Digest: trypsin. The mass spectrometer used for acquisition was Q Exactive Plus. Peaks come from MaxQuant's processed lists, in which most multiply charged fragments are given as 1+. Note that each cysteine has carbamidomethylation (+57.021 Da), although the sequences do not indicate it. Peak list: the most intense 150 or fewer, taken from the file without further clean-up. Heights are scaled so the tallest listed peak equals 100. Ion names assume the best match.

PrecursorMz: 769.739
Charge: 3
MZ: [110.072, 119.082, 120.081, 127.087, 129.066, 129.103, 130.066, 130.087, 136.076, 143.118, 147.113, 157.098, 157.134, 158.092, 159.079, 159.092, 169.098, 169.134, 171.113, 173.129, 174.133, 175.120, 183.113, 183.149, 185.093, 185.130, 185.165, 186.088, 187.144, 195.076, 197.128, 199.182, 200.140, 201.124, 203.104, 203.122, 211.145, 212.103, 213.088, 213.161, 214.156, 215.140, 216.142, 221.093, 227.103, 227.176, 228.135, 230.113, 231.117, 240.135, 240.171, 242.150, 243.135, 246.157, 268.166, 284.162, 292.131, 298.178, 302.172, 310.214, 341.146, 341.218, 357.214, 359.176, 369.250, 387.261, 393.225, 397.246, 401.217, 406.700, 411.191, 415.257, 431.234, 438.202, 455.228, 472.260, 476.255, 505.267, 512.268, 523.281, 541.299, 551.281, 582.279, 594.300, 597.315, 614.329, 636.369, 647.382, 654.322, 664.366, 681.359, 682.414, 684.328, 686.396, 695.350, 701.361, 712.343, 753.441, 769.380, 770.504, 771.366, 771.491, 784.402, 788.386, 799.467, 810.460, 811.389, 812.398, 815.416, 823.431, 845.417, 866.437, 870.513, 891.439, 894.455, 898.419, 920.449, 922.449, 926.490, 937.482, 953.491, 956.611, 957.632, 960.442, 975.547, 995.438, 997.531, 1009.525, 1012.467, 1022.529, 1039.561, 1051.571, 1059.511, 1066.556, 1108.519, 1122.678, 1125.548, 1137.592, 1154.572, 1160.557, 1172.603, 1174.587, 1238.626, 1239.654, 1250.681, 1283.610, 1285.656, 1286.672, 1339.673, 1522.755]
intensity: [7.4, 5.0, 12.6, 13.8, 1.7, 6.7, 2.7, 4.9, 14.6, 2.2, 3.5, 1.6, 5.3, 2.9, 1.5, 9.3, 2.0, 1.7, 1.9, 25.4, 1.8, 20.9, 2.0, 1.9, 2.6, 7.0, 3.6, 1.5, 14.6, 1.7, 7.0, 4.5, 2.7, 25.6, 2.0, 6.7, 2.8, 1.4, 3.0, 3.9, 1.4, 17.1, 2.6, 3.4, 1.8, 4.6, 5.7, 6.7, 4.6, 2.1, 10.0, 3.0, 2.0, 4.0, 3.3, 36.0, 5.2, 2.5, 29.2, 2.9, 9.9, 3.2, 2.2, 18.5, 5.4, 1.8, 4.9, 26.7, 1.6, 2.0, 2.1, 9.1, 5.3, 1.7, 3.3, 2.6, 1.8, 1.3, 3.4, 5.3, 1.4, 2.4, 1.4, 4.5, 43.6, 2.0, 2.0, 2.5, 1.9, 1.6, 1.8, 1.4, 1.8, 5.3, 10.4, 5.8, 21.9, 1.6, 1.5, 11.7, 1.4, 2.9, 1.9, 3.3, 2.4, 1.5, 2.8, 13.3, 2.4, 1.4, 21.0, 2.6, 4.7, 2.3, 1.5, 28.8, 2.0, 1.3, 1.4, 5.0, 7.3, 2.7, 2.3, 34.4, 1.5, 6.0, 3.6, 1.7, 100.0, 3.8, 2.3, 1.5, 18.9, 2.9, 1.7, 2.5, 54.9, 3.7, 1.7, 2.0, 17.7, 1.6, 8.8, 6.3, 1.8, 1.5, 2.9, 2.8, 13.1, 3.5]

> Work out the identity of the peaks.
y1 = 175.12 | y4 = 614.33 | y5 = 701.36 | y6 = 788.39 | y7 = 845.42 | y8 = 960.44 | y9 = 1059.51 | y10 = 1172.60 | b3 = 359.18 | b4 = 472.26 | b7 = 812.40 | b9 = 1022.53 | y1-NH3 = 158.09 | y5-NH3 = 684.33 | y6-NH3 = 771.37 | y10-H2O = 1154.57 | b4-NH3 = 455.23 | b8-H2O = 891.44 | a2 = 203.12 | a7 = 784.40 | PEN internal = 341.15 | VQI internal = 341.22 | PENPL internal = 551.28 | PENPLI internal = 664.37 | Imm-Y = 136.08

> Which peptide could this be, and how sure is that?
MVQIPENPLILVDGSSYLYR (0.99)

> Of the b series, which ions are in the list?
b3, b4, b7 and b9.